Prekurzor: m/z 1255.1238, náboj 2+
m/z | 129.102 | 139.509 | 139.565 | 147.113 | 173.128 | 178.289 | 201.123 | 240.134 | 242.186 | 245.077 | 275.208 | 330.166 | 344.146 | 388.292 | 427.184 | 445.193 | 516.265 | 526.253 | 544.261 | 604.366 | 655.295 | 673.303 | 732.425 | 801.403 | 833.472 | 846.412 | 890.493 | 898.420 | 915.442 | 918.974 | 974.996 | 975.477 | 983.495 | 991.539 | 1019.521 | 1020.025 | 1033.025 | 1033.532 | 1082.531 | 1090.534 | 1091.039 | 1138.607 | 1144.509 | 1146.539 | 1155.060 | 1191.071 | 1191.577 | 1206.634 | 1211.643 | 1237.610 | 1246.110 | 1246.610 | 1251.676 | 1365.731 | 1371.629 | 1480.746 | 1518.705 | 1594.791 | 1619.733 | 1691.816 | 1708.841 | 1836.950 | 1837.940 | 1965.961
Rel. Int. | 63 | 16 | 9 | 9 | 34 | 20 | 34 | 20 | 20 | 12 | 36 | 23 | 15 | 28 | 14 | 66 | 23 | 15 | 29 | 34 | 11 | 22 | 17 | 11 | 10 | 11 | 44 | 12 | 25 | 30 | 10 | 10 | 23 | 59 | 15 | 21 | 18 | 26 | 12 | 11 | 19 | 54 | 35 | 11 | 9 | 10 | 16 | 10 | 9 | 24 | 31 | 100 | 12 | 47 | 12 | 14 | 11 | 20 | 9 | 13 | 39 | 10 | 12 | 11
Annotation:
147.113  y1 +K
275.208  y2 +K
388.292  y3 +L
604.366  y5 +SE
732.425  y6 +Q
833.472  y7 +T
890.493  y8 +G
991.539  y9 +T
1138.607  y10 +F
1251.676  y11 +L
1365.731  y12 +N
1480.746  y13 +D
1594.791  y14 +N
1708.841  y15 +N
1836.950  y16 +K
918.974  y16^2+
1965.961  y17 +E
983.495  y17^2+
1033.025  y18^2+ +V
1090.534  y19^2+ +D
1155.060  y20^2+ +E
201.123  b2 +SL
330.166  b3 +E
445.193  b4 +D
544.261  b5 +V
673.303  b6 +E
801.403  b7 +K
915.442  b8 +N
1144.509  b10 +ND
1371.629  b12 +NL
1518.705  b13 +F
1619.733  b14 +T
129.102  y1-H2O
1691.816  y15-NH3
846.412  y15-NH3^2+
974.996  y17-NH3^2+
1146.539  y20-NH3^2+
427.184  b4-H2O
526.253  b5-H2O
655.295  b6-H2O
898.420  b8-NH3
173.128  a2
516.265  a5
1246.110  precursor-H2O^2+
1246.610  precursor-NH3^2+
242.186  internal LK
245.077  internal ED
344.146  internal EDV
1033.532  y18^2+ M+1
1091.039  y19^2+ M+1
1837.940  y16 M+1
Sequences that fit:
  SLEDVEKNNDNLFTGTQSELKK | confident, 99%
Mods: none
Elemental formula: C106H173N29O41
Calculated monoisotopic mass: 2508.2344 Da
Explained intensity: 87%
Bond coverage: 19 of 21
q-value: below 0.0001
Source protein: Synaptonemal complex protein 3 (Sycp3, P70281)
Protein positions: 203-224
Species: Mus musculus
Precursor neutral mass: 2508.233 Da
Order taken from the database: S1-L2, S18-E19

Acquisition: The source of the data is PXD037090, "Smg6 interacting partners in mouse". In terms of species, the sample is from Mus musculus. Recorded for this sample: material: chromatoid body from testis; genotype: Smg6 germ-cell conditional knockout (Ngn3-Cre); extract: DDX4 immunoprecipitation (chromatoid body isolation). enzyme=trypsin. MS2 spectra: HCD, acquired on LTQ Orbitrap Elite.